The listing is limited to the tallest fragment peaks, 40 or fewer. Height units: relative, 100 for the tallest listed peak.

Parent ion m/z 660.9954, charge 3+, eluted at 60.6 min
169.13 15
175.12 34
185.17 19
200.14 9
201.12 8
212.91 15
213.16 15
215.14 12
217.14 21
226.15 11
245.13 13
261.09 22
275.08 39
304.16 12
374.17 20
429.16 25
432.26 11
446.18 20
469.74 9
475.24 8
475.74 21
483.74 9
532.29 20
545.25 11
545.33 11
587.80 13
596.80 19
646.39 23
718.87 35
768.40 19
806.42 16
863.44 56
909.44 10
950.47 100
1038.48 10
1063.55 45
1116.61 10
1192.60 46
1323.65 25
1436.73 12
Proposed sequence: NC(+57.02)K(+43.01)VLMELSGC(+57.02)TLKER, probability 90%
Chemical formula: C80H141N25O27S3 | Theoretical neutral mass: 1979.9591 Da | Mass error: +2.7 ppm | Explained intensity: 86% | Source protein: Vitellogenin domain-containing protein (DPMN_192633, A0A9D4BFA6) | Species: Dreissena polymorpha | Precursor neutral mass: 1979.964 Da
Marked peaks:
950.47 y8
863.44 y7
1192.60 y10
1063.55 y9
275.08 b2
718.87 y12++
175.12 y1
1323.65 y11
429.16 b3-NH3
646.39 y5
261.09 int. ME
217.14 int. LM-CO
475.74 y8++
374.17 int. LME
532.29 y9++
446.18 b3
185.17 int. VL-CO
596.80 y10++
768.40 y13++
806.42 y6
213.16 int. VL
245.13 int. LM
587.80 y10-H2O++
304.16 y2
215.14 int. TL
1436.73 y12
545.25 b4
432.26 y3
201.12 int. LS

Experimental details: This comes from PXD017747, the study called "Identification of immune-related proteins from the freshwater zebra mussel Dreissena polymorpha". Taxon: Dreissena polymorpha. Protein cleavage by trypsin. Mass spectrometer: Q Exactive HF.